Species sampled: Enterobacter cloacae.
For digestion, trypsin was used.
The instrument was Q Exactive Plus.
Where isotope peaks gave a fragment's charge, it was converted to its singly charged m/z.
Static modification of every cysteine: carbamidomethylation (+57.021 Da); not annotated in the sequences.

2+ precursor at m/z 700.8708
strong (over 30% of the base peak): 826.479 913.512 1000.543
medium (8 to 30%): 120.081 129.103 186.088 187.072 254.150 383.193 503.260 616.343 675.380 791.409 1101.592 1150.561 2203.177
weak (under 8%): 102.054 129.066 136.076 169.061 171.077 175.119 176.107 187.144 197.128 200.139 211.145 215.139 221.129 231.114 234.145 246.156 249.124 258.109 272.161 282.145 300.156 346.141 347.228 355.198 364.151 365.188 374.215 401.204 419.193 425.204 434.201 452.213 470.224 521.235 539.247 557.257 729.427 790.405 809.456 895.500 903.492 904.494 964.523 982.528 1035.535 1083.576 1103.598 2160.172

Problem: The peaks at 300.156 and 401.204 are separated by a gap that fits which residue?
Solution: The gap amounts to 101.048; the matching residue is threonine (T) at residue mass 101.048.

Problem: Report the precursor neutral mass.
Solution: Take the m/z, subtract 1.00728, multiply what remains by 2, and you get 1399.727 Da.

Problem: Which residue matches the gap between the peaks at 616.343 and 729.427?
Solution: For a gap of 113.084, the match is leucine or isoleucine (L/I), with residue mass 113.084.

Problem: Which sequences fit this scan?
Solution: EGLTSSPLLEQAR
Match probability: 0.99
Could also be: -

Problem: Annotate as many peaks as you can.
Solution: 102.054: a1+; 169.061: b2-H2O+; 175.119: y1+; 187.072: b2+; 187.144: internal LT-CO; 197.128: internal LT-H2O; 211.145: internal PL; 215.139: internal LT; 246.156: y2+; 258.109: internal EQ; 272.161: a3+; 282.145: b3-H2O+; 300.156: b3+; 374.215: y3+; 383.193: b4-H2O+; 401.204: b4+; 470.224: b5-H2O+; 503.260: y4+; 557.257: b6-H2O+; 616.343: y5+; 729.427: y6+; 809.456: y7-NH3+; 826.479: y7+; 895.500: y8-H2O+; 913.512: y8+; 982.528: y9-H2O+; 1000.543: y9+; 1083.576: y10-H2O+; 1101.592: y10+

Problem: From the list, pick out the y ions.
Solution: y1, y2, y3, y4, y5, y6, y7, y8, y9 and y10.

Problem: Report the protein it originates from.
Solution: Histidine ammonia-lyase (hutH, A0A7H8UJL0), residues 454 to 466.

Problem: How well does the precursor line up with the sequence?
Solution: m/z calculated: 700.8726. Resulting error: -2.6 ppm.

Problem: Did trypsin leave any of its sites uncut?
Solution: None.